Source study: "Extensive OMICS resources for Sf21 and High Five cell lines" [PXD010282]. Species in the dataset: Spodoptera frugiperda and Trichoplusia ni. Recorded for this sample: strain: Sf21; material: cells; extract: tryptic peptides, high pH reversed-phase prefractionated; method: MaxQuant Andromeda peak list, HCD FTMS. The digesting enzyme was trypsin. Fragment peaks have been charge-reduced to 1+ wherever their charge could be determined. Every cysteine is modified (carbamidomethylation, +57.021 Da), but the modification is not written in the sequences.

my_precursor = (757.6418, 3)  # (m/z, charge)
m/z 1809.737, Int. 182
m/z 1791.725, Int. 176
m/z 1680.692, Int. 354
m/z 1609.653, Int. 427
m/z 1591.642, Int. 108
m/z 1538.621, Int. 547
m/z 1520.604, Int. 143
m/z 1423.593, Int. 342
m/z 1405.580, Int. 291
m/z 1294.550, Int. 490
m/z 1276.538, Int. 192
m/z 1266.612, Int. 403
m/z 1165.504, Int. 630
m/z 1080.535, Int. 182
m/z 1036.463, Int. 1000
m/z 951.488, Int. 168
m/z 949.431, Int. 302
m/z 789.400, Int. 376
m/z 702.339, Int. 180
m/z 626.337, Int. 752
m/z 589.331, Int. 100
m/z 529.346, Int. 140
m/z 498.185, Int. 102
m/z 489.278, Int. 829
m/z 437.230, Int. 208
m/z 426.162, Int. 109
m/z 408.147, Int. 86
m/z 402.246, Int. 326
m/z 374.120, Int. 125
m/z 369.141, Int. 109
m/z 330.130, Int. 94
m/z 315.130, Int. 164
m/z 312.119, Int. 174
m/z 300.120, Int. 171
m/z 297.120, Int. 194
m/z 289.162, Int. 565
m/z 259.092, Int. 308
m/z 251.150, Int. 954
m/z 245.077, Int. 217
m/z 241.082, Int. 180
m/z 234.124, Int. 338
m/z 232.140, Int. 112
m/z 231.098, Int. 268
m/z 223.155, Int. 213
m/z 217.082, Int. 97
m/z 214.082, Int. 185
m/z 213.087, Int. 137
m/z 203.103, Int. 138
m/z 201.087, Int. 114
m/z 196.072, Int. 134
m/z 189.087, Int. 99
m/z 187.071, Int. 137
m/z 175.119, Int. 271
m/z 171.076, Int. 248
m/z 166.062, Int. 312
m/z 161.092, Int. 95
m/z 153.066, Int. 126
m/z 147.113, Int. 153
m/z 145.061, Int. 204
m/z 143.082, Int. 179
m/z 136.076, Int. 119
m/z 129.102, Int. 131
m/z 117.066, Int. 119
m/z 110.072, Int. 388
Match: GSSTEEAADEEESCYHSLGGR
Chance of being right: 99%
Not ruled out: none in contention
Molecular formula: C89H135N27O41S
Precursor error: +0.3 ppm
Intensity explained: 73%
Bond coverage: 17 of 20
Assignments: imm(H) = 110.072; a2 = 117.066; imm(Y) = 136.076; internal-AA = 143.082; b2 = 145.061; internal-ST-CO = 161.092; internal-ST-H2O = 171.076; y1 = 175.119; internal-AD = 187.071; internal-ST = 189.087; internal-EA = 201.087; internal-TE-CO = 203.103; internal-TE-H2O = 213.087; b3-H2O = 214.082; internal-ES = 217.082; internal-TE = 231.098; y2 = 232.140; internal-EE-H2O = 241.082; internal-DE = 245.077; internal-EE = 259.092; y3 = 289.162; internal-EEA-H2O = 312.119; b4-H2O = 315.130; internal-EEA = 330.130; internal-DEE = 374.120; y4 = 402.246; y5 = 489.278; y6 = 626.337; y7 = 789.400; y8 = 949.431; y9 = 1036.463; y10 = 1165.504; y11-H2O = 1276.538; y11 = 1294.550; y12-H2O = 1405.580; y12 = 1423.593; y13-H2O = 1520.604; y13 = 1538.621; y14-H2O = 1591.642; y14 = 1609.653; y15 = 1680.692; y16-H2O = 1791.725; y16 = 1809.737